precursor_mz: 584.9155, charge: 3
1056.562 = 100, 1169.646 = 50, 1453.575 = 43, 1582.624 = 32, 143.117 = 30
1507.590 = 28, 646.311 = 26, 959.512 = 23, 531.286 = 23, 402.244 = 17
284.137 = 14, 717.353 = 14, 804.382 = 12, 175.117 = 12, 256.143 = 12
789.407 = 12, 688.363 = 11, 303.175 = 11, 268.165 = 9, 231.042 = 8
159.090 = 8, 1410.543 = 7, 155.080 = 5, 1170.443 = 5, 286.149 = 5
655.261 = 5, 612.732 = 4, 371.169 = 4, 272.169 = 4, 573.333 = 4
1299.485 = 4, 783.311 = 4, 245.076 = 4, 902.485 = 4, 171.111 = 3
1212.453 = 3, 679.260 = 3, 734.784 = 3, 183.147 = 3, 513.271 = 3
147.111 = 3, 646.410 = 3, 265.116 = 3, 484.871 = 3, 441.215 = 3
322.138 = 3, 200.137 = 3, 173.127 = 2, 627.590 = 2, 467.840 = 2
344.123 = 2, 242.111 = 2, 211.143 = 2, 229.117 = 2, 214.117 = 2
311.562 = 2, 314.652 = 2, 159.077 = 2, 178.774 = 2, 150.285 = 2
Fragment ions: 143.12 [a2] | 159.09 [imm. W] | 171.11 [b2] | 175.12 [y1] | 268.17 [b3] | 286.15 [y2-NH3] | 303.18 [y2] | 314.65 [y5-H2O^2] | 371.17 [int. PWS] | 402.24 [y3] | 513.27 [y4-H2O] | 531.29 [y4] | 646.31 [y5] | 717.35 [y6] | 804.38 [y7] | 1212.45 [y8] | 1299.49 [y9] | 1582.62 [y11]
Potential peptides: {"GLPWSC(+305.07)SADEVQR": "good, 90%"}
Mods: glutathionylation on C6; Chemical formula: C71H109N21O27S2; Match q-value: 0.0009; Protein: Heterogeneous nuclear ribonucleoprotein H (HNRNPH1, P31943); Position in protein: 17-29; Organism: Homo sapiens; Measured neutral mass: 1751.725 Da; Stretches of unproven order: G1-L2

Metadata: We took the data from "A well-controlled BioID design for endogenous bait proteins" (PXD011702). This sample is of Homo sapiens origin. Conditions of this sample: strain: HCT116; material: cells; treatment: doxorubicin and biotin; dose: doxorubicin 1 µM; biotin 50 µM; time: 24 h; medium: McCoy's 5A with dialyzed FBS; extract: streptavidin enrichment of biotinylated proteins. Protease: trypsin. For these measurements the instrument was Q Exactive. Peaks come from MaxQuant's processed lists, in which most multiply charged fragments are given as 1+.